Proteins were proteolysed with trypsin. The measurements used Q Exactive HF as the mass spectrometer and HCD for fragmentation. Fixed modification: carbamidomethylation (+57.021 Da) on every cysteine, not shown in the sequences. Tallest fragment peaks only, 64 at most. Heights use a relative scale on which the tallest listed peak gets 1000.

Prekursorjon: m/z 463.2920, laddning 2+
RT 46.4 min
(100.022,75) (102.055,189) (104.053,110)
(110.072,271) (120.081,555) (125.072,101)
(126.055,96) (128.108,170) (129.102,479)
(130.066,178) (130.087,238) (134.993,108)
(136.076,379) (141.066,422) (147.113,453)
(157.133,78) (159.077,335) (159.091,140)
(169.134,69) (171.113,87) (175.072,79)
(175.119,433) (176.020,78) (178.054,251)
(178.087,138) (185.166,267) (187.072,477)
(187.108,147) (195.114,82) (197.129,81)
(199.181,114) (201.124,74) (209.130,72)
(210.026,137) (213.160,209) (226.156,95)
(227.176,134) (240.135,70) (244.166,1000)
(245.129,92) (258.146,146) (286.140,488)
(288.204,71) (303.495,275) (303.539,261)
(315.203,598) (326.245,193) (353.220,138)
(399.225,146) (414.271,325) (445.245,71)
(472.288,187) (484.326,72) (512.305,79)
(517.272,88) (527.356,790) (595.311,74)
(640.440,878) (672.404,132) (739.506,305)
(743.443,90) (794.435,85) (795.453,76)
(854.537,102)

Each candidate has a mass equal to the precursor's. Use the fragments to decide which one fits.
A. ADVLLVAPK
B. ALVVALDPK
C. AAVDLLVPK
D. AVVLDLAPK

It's A: ADVLLVAPK.

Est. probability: 0.99
Fragment annotation: 129.102 -> y1-H2O | 130.087 -> y1-NH3 | 147.113 -> y1 | 159.077 -> a2 | 171.113 -> int. VA | 185.166 -> int. VL-CO | 187.072 -> b2 | 199.181 -> int. LL-CO | 213.160 -> int. VL | 226.156 -> y2-H2O | 227.176 -> int. LL | 244.166 -> y2 | 258.146 -> a3 | 286.140 -> b3 | 315.203 -> y3 | 326.245 -> int. VLL | 399.225 -> b4 | 414.271 -> y4 | 512.305 -> b5 | 527.356 -> y5 | 640.440 -> y6 | 739.506 -> y7 | 854.537 -> y8